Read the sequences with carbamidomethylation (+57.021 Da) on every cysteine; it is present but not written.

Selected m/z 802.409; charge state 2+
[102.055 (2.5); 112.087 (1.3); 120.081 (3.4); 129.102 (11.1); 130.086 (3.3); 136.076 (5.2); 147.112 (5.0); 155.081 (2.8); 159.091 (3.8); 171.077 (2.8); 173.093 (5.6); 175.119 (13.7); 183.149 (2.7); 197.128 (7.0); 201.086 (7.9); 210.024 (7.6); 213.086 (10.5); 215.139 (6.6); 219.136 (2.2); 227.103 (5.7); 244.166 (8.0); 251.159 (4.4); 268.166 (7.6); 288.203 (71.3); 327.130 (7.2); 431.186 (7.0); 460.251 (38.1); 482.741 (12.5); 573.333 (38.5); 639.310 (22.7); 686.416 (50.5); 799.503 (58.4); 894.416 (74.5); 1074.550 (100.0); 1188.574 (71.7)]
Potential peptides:
  ITNSNCDLLIGDIR, very strong
Modifications: only the fixed ones
Formula: C66H114N20O24S
Matched intensity: 56%
Protein: Uncharacterized protein (CHLRE_14g612800v5, A0A2K3CXC8)
Location: 82-95
Protein's organism: Chlamydomonas reinhardtii
Assigned peaks: 1074.550 (y9), 288.203 (y2), 799.503 (y7), 686.416 (y6), 573.333 (y5), 460.251 (y4), 175.119 (y1), 197.128 (b2-H2O), 215.139 (b2), 112.087 (imm(R-NH3))

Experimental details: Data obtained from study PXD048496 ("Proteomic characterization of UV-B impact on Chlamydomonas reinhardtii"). Biological source: Chlamydomonas reinhardtii. Recorded for this sample: material: cells, membrane-enriched pellet; treatment: UV-B; time: 16 h; medium: High Salt Medium. Digestion: trypsin. MS used: Q Exactive HF.